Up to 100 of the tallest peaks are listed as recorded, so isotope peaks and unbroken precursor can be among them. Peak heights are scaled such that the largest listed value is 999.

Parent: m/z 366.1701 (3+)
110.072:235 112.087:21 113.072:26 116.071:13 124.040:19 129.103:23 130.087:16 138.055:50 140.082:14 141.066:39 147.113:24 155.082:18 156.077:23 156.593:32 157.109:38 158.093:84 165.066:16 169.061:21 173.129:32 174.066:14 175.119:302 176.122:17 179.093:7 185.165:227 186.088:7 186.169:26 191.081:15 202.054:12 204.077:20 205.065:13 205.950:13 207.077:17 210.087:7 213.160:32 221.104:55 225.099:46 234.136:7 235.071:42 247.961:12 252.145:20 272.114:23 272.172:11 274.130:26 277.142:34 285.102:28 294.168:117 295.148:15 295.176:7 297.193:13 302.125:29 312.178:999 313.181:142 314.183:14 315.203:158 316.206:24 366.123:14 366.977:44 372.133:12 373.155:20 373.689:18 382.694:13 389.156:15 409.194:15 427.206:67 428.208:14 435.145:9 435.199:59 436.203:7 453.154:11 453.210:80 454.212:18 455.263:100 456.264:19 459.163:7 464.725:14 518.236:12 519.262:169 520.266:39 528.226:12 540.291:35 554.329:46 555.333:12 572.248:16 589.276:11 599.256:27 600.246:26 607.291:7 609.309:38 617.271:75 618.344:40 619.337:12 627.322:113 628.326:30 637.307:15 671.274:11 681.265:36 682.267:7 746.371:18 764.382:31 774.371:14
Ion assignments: 175.119 y1 +R | 312.178 y2 +H | 156.593 y2^2 | 427.206 y3 +D | 540.291 y4 +L | 627.322 y5 +S | 764.382 y6 +H | 382.694 y6^2 | 186.088 b2 +NA | 157.109 y1-H2O | 294.168 y2-H2O | 295.148 y2-NH3 | 409.194 y3-H2O | 609.309 y5-H2O | 746.371 y6-H2O | 373.689 y6-H2O^2 | 169.061 b2-NH3 | 453.154 b4-NH3 | 158.093 a2 | 225.099 internal-HS | 285.102 internal-M(ox)H | 372.133 internal-M(ox)HS | 453.210 internal-HSLD | 110.072 H immonium | 112.087 R-NH3 immonium | 176.122 y1 iso1 | 313.181 y2 iso1 | 314.183 y2 iso2 | 428.208 y3 iso1 | 454.212 internal-HSLD iso1 | 628.326 y5 iso1
ID: NAM(ox)HSLDHR
Certainty: very high
Mods: oxidation on M3 | Formula: C43H69N17O15S | Monoisotopic mass: 1095.4880 Da | Bonds covered: 7 of 8 | Protein match: Activated CDC42 kinase 1 (TNK2, Q07912) | Position in protein: 179-187 | Order not shown by the fragments: N1-A2

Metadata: Species sampled: Homo sapiens. Peptide fragmentation: HCD.